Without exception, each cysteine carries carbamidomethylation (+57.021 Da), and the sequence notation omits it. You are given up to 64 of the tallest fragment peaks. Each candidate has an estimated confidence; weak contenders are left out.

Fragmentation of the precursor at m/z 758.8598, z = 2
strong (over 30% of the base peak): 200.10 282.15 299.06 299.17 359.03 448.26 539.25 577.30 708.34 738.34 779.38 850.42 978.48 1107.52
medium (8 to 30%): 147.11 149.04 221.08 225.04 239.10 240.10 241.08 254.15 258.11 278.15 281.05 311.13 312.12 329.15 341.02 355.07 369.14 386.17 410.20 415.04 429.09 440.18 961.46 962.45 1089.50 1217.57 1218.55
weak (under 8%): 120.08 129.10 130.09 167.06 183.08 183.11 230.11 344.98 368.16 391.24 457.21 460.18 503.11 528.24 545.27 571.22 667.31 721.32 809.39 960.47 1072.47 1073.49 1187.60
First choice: (pyro)-QVAQEQAAMEGLMK - very strong, 98%
Elemental formula: C63H105N17O22S2; Calculated monoisotopic mass: 1515.7062 Da; Bonds covered: 11 of 13; Neutral mass: 1515.705 Da; Residues the ladder does not order: Q1-A3
Peak identities: y1 147.11 | y2 278.15 | y3 391.24 | y4 448.26 | y5 577.30 | y6 708.34 | y7 779.38 | y8 850.42 | y9 978.48 | y10 1107.52 | b3 282.15 | b4 410.20 | b5 539.25 | b6 667.31 | b7 738.34 | b8 809.39 | y1-H2O 129.10 | y1-NH3 130.09 | y9-H2O 960.47 | y9-NH3 961.46 | y10-H2O 1089.50 | y11-H2O 1217.57 | y11-NH3 1218.55 | b7-NH3 721.32 | a2 183.11 | a3 254.15 | int. AQ 200.10 | int. QE-CO 230.11 | int. QE-H2O 240.10 | int. QE 258.11 | int. VAQ 299.17 | int. AQE-H2O 311.13 | int. AQE 329.15 | int. QEQ-H2O 368.16 | int. QEQ 386.17

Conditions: The study covers Spodoptera frugiperda and Trichoplusia ni. Conditions of this sample: strain: High Five; material: cells; extract: tryptic peptides, high pH reversed-phase prefractionated; method: MaxQuant Andromeda peak list, HCD FTMS. Digest: trypsin. Note that fragments of known charge are reported as if singly charged.